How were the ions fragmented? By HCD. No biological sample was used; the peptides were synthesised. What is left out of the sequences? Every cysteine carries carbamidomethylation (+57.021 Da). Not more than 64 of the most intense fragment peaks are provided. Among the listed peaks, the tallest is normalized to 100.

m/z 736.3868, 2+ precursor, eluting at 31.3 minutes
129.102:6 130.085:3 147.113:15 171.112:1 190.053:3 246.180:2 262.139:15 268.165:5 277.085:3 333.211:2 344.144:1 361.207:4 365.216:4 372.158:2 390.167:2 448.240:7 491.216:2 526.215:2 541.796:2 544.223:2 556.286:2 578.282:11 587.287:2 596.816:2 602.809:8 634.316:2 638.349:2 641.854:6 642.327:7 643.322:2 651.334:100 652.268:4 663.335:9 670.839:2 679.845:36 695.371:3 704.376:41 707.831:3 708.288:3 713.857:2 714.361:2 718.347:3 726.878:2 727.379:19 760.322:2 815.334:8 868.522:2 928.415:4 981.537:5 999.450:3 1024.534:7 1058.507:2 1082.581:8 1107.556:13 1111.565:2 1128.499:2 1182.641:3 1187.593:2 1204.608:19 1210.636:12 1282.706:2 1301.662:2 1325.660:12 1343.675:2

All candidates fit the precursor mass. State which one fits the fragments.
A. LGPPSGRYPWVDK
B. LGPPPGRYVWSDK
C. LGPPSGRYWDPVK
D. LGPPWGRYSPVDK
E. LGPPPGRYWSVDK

Choice E (LGPPPGRYWSVDK).

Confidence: very high
Fragment ions: 129.10 -> y1-H2O, 130.09 -> y1-NH3, 147.11 -> y1, 171.11 -> b2, 262.14 -> y2, 268.17 -> b3, 361.21 -> y3, 365.22 -> b4, 448.24 -> y4, 556.29 -> b10^2, 596.82 -> b11-H2O^2, 602.81 -> y10^2, 634.32 -> y5, 642.33 -> y11-H2O^2, 651.33 -> y11^2, 663.34 -> b12^2, 670.84 -> y12-H2O^2, 679.85 -> y12^2, 727.38 -> parent-H2O^2, 1024.53 -> b9, 1107.56 -> y9, 1111.57 -> b10, 1182.64 -> a11, 1204.61 -> y10, 1210.64 -> b11, 1301.66 -> y11, 1325.66 -> b12